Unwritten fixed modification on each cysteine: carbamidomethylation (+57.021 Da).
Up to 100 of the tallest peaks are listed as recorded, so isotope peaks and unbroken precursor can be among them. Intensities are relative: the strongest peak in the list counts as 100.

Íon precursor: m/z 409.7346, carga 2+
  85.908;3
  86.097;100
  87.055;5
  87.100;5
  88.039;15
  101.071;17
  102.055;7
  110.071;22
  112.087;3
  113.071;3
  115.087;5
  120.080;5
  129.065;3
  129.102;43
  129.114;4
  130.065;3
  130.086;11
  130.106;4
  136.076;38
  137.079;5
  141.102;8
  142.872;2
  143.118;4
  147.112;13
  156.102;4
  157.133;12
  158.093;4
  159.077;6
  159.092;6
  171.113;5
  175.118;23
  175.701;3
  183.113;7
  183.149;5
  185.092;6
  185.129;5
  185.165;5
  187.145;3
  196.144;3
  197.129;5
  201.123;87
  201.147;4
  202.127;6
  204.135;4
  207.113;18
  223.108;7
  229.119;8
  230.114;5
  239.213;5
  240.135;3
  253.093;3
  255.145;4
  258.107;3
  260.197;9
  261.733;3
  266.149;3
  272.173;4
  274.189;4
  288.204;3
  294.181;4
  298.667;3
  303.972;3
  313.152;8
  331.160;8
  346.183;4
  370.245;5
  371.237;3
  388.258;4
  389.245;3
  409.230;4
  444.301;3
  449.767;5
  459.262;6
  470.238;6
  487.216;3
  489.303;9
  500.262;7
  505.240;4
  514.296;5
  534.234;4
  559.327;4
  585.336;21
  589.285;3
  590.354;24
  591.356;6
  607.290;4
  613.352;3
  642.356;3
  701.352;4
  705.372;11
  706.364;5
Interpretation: DLTTQLK
ID confidence: 90%
Calculated monoisotopic mass: 817.4545 Da | Mass error: +0.1 ppm | Matched intensity: 47% | Protein: Periplasmic tricarboxylate binding receptor (TctC) (tctC, Q1LHF5) | Stretches of unproven order: D1-L2
Peak identities:
86.097,imm L/I
87.100,imm L/I isotope
88.039,a1+
101.071,imm Q
129.102,y1-H2O+
130.086,y1-NH3+
147.112,y1+
201.123,a2+
202.127,a2+ isotope
229.119,b2+
260.197,y2+
313.152,TTQ-H2O internal
331.160,TTQ internal
370.245,y3-H2O+
388.258,y3+
489.303,y4+
590.354,y5+
591.356,y5+ isotope

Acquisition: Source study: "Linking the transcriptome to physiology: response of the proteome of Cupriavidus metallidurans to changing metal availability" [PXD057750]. The origin of the sample is Cupriavidus metallidurans CH34. The sample was digested using trypsin. Acquisition: HCD on Orbitrap Exploris 480.